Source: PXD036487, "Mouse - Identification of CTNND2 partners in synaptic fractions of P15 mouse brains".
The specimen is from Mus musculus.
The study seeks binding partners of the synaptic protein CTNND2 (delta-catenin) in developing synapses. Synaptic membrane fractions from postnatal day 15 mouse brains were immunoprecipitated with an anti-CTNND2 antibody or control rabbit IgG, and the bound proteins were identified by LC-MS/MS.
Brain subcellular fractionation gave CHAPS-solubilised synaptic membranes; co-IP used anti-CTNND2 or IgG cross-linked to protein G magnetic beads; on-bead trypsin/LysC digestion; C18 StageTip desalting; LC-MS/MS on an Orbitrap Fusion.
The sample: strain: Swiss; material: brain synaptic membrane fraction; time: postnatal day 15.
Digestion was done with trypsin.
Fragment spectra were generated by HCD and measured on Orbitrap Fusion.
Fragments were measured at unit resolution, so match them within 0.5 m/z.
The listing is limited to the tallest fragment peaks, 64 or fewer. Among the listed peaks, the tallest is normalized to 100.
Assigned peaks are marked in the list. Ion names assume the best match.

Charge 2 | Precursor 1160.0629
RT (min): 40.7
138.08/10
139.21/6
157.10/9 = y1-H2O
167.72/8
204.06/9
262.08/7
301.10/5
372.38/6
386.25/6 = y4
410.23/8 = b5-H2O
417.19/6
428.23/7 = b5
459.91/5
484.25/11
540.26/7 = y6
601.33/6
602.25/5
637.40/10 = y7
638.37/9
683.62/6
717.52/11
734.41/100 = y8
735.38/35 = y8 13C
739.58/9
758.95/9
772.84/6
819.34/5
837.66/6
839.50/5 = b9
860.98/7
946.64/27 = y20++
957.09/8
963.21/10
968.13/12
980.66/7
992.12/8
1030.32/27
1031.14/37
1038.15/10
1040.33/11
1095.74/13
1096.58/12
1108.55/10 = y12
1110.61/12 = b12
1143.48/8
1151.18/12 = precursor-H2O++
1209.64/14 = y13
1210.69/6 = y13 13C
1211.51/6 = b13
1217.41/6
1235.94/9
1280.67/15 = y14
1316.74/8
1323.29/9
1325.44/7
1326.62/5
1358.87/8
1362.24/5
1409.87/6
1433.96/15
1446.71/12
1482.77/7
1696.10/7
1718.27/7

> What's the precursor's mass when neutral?
The expression (m/z − 1.00728) × 2 evaluates to 2318.111 Da.

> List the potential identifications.
TGTPAPVSQAEATSTGEPPPGPGGR
Confidence in the match: almost certain

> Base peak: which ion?
Peak at m/z 734.41, assigned y8: the last 8 residues (PPPGPGGR), charge 1+.